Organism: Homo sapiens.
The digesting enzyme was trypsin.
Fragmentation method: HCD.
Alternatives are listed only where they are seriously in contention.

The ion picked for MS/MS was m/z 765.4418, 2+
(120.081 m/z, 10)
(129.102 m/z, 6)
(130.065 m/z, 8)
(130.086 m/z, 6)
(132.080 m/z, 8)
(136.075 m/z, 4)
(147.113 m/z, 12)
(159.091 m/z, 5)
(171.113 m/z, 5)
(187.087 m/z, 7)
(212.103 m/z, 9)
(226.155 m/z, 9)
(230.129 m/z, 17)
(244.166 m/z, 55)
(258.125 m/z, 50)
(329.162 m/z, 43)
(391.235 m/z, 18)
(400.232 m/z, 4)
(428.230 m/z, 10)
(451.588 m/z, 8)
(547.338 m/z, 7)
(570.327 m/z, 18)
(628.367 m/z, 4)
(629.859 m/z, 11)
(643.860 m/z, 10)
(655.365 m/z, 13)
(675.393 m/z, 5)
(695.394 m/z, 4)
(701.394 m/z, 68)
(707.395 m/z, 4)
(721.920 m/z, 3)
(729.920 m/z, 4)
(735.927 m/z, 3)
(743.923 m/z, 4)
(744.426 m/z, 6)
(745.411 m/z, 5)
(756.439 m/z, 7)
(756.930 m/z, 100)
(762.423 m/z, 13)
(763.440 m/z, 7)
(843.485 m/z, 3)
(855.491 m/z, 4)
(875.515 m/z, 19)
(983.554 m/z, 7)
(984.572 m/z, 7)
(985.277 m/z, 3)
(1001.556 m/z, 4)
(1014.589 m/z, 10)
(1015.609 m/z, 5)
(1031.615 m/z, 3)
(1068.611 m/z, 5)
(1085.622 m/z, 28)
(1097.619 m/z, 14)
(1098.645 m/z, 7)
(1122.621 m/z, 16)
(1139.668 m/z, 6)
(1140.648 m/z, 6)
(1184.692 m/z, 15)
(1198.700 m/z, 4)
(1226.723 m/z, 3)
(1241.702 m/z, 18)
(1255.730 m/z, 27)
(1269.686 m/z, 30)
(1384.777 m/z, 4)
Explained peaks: 756.93 [precursor-NH3 2+] | 244.17 [y2] | 258.13 [b2] | 329.16 [b3] | 1269.69 [b11-NH3] | 1085.62 [y9-NH3] | 1255.73 [y11-NH3] | 875.52 [y7] | 570.33 [b10 2+] | 391.24 [y3] | 230.13 [a2] | 1122.62 [b10-NH3] | 1184.69 [y10-NH3] | 762.42 [y6] | 655.37 [b6] | 147.11 [y1] | 1014.59 [y8-NH3] | 120.08 [imm(F)] | 643.86 [b11 2+] | 428.23 [b4] | 226.16 [y2-H2O] | 756.44 [precursor-H2O 2+] | 547.34 [y4] | 983.55 [b9] | 744.43 [y6-H2O] | 129.10 [y1-H2O] | 130.09 [y1-NH3] | 171.11 [int(AV)] | 159.09 [imm(W)] | 675.39 [y5] | 855.49 [b8] | 400.23 [a4] | 729.92 [y12 2+] | 628.37 [y11-NH3 2+] | 1031.62 [y8]
Likeliest peptide: AWAVARLSQRFPK
Chance of being right: 0.99
Mods: none | Calculated mass: 1528.8627 Da | Precursor error: +4.2 ppm | Matched intensity: 71% | Cleavages seen: 12 of 12 | Protein match: Albumin (ALB, P02768) | Protein positions: 237-249 | Organism: Homo sapiens | Neutral mass: 1528.869 Da | Residues whose order the peaks leave open: none